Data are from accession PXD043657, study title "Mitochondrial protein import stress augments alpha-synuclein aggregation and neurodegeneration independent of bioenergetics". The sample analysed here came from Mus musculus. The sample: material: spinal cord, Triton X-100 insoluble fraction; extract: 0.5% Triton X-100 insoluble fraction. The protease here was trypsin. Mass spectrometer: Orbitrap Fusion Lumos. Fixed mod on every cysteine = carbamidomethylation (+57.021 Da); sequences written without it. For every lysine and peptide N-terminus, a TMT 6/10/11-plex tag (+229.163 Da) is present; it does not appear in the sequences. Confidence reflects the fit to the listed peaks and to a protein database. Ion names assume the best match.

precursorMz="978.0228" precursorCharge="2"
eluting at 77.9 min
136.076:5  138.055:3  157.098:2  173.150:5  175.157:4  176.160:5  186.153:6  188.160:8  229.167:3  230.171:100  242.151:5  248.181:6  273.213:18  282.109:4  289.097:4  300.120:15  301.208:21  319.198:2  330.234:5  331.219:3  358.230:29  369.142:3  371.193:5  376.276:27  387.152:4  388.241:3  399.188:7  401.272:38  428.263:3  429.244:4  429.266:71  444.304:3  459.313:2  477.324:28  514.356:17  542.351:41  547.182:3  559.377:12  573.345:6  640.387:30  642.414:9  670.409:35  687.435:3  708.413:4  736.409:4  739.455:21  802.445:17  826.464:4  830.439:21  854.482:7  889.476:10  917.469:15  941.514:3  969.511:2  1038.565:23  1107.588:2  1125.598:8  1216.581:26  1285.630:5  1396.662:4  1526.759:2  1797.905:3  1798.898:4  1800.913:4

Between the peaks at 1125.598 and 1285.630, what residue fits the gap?
Delta = 160.032; match: cysteine (C) with carbamidomethylation (residue mass 160.031).

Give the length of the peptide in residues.
Residue count: 14.

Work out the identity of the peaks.
y1+ +K at 376.276 | y2+ +T at 477.324 | y3+ +Y at 640.387 | y4+ +V at 739.455 | y5+ +D at 854.482 | y6+ +S at 941.514 | y7+ +P at 1038.565 | y8+ +S at 1125.598 | y9+ +C at 1285.630 | b1+ +A at 301.208 | b2+ +G at 358.230 | b3+ +A at 429.266 | b4+ +L at 542.351 | b5+ +Q at 670.409 | b6+ +C at 830.439 | b7+ +S at 917.469 | b10+ +PSD at 1216.581 | y2-H2O+ at 459.313 | y8-H2O+ at 1107.588 | y10-NH3+ at 1396.662 | a1+ at 273.213 | a2+ at 330.234 | a3+ at 401.272 | a4+ at 514.356 | a5+ at 642.414 | a6+ at 802.445 | a7+ at 889.476 | precursor-NH3++ at 969.511 | int(LQ) at 242.151 | int(PSD-H2O) at 282.109 | int(QC) at 289.097 | int(PSD) at 300.120 | int(SPSD) at 387.152 | int(PSDV) at 399.188 | imm Y at 136.076 | intact tag at 230.171

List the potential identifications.
AGALQCSPSDVYTK
Estimated confidence: 99%

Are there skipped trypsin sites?
No missed cleavages.

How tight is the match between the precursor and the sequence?
By calculation the m/z is 978.0191, which means an error of +3.8 ppm.